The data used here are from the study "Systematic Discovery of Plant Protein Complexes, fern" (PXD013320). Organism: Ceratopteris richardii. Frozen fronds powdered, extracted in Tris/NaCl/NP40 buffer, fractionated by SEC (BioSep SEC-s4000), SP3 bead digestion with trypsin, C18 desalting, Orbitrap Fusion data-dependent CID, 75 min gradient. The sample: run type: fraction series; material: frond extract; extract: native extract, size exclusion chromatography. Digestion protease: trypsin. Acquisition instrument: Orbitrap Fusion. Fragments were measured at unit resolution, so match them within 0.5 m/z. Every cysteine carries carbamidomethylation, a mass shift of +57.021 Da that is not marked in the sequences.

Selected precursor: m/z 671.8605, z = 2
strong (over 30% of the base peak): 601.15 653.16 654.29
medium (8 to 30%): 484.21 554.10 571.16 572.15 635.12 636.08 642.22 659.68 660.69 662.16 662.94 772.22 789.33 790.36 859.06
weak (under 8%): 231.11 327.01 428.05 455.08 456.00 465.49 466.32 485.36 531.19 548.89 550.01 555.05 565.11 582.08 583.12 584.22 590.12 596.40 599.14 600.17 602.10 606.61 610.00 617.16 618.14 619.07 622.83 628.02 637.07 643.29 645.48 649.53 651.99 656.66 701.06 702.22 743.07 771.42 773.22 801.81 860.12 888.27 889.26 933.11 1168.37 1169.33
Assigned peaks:
ion	m/z
y4	484.21
y5 +S	571.16
y6 +A	642.22
y7 +F	789.33
b4	327.01
b5 +Q	455.08
b6 +V	554.10
b8 +FA	772.22
b12	1168.37
b5 isotope	456.00
y4 isotope	485.36
b6 isotope	555.05
y6 isotope	643.29
b8 isotope	773.22
y7 isotope	790.36
b12 isotope	1169.33
Proposed sequence: [Gln->pyro-Glu]-QGSAQVFASPLVR, very strong, 99%
Elemental formula: C60H95N17O18
Share of listed intensity explained: 25%
Bond coverage: 7 of 12
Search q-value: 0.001
Source protein: PsbP C-terminal domain-containing protein (KP509_39G037400, A0A8T2Q0H8)
Location: 172-184
Stretches of unproven order: Q1-A4, P10-V12